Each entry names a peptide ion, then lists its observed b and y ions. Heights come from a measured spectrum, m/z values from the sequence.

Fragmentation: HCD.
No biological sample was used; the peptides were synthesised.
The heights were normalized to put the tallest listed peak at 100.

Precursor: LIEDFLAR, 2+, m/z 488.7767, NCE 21
175.119 1 y1+
227.175 38 b2+
246.156 4 y2+
253.658 1 y4++
356.218 4 b3+
359.240 3 y3+
375.693 1 y6++
432.235 5 y7++
471.245 2 b4+
506.309 6 y4+
618.313 1 b5+
621.336 14 y5+
731.397 1 b6+
750.378 100 y6+
802.435 1 b7+
863.462 7 y7+

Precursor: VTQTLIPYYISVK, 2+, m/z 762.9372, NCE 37
147.113 11 y1+
201.123 11 b2+
246.181 6 y2+
329.182 5 b3+
333.213 30 y3+
430.230 9 b4+
435.242 5 y7++
446.297 21 y4+
543.314 2 b5+
609.361 19 y5+
772.424 6 y6+
869.477 100 y7+
982.561 27 y8+
1095.645 9 y9+
1196.693 7 y10+

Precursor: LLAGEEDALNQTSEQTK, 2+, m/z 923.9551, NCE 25
147.113 8 y1+
227.175 45 b2+
248.160 17 y2+
298.213 14 b3+
355.234 5 b4+
376.219 14 y3+
484.277 12 b5+
505.262 16 y4+
592.294 35 y5+
613.319 12 b6+
682.320 3 y12++
693.341 41 y6+
728.346 15 b7+
746.842 2 y13++
775.352 15 y14++
799.383 26 b8+
810.871 59 y15++
821.400 28 y7+
867.413 13 y16++
912.467 17 b9+
935.443 100 y8+
1026.510 6 b10+
1048.527 53 y9+
1119.564 39 y10+
1154.569 8 b11+
1234.591 50 y11+
1255.616 5 b12+
1342.649 2 b13+
1363.634 51 y12+
1471.691 3 b14+
1492.676 13 y13+
1549.698 36 y14+
1599.750 3 b15+
1620.735 36 y15+
1700.797 2 b16+
1733.819 1 y16+

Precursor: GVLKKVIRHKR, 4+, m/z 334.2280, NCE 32
157.097 7 b2+
175.119 28 y1+
355.233 16 y5++
393.272 12 y9+++
404.767 28 y6++
468.814 100 y7++
532.862 59 y8++
589.404 11 y9++

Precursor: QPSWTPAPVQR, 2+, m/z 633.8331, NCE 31
175.119 5 y1+
226.119 3 b2+
303.178 2 y2+
313.151 1 b3+
334.198 5 y6++
384.722 2 y7++
499.299 15 y4+
569.804 1 y10++
570.336 4 y5+
600.278 1 b5+
667.389 100 y6+
768.436 28 y7+
954.516 5 y8+
1041.548 23 y9+
1138.600 1 y10+

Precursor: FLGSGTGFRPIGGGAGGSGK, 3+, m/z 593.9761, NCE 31
147.113 3 y1+
204.134 4 y2+
261.160 10 b2+
291.166 2 y3+
318.181 2 b3+
348.188 2 y4+
405.209 3 y5+
405.213 3 b4+
429.227 1 y11++
462.235 1 b5+
462.240 1 b9++
476.246 1 y6+
507.278 1 y12++
533.268 1 y7+
580.812 1 y13++
590.289 1 y8+
609.323 7 y14++
647.311 4 y9+
659.847 5 y15++
688.357 15 y16++
688.359 15 b15++
731.873 12 y17++
745.381 1 b17++
760.384 100 y18++
760.395 100 y10+
816.926 11 y19++
857.448 3 y11+
1013.549 1 y12+
1160.617 1 y13+
1217.639 1 y14+
1375.708 1 y16+
1375.712 1 b15+

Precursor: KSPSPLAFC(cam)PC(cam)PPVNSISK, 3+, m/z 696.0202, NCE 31
147.113 3 y1+
157.097 1 b3++
216.134 3 b2+
234.145 4 y2+
305.682 1 b6++
313.187 1 b3+
341.200 4 b7++
347.229 1 y3+
372.716 3 y7++
400.219 3 b4+
414.734 4 b8++
421.243 25 y8++
434.261 2 y4+
494.750 3 b9++
497.272 1 b5+
501.258 2 y9++
543.276 1 b10++
548.304 5 y5+
549.784 10 y10++
610.356 7 b6+
623.291 1 b11++
629.800 3 y11++
647.372 1 y6+
681.393 23 b7+
744.425 14 y7+
828.461 21 b8+
841.478 100 y8+
843.921 1 y15++
887.437 1 y16++
970.474 3 b18++
988.492 22 b9+
1001.508 4 y9+
1085.545 1 b10+
1098.561 24 y10+
1245.575 3 b11+
1258.592 1 y11+

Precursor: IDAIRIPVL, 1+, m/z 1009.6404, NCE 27
569.341 11 b5+
682.425 12 b6+
781.529 100 y7+
878.546 5 b8+
896.556 7 y8+

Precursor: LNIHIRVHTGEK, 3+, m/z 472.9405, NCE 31
147.113 33 y1+
228.134 43 b2+
276.155 4 y2+
333.177 6 y3+
341.218 5 b3+
413.730 10 y7++
434.225 15 y4+
470.272 19 y8++
478.277 7 b4+
538.802 70 y9++
595.344 58 y10++
635.854 12 b11++
652.365 100 y11++
670.352 4 y6+
826.453 7 y7+
939.537 11 y8+
1076.596 5 y9+

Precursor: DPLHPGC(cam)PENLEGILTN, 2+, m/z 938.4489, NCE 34
133.061 64 y1+
213.087 6 b2+
234.108 100 y2+
326.171 5 b3+
347.193 26 y3+
463.230 35 b4+
502.219 7 b9++
517.298 2 y5+
559.240 28 b10++
615.782 29 b11++
617.304 3 b6+
646.341 2 y6+
680.304 16 b12++
708.814 43 b13++
765.356 9 b14++
777.335 30 b7+
872.422 3 b16++
1003.430 14 b9+
1117.473 18 b10+
1230.557 9 b11+
1359.600 8 b12+
1416.621 18 b13+
1529.705 3 b14+

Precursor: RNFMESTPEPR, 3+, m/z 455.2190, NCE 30
175.119 6 y1+
249.637 38 y4++
271.151 8 b2+
272.172 68 y2+
275.134 1 b4++
300.161 2 y5++
401.214 6 y3+
418.220 49 b3+
498.267 100 y4+
549.260 41 b4+
599.315 7 y5+
678.303 35 b5+
686.347 14 y6+
765.335 14 b6+
815.389 5 y7+
866.383 5 b7+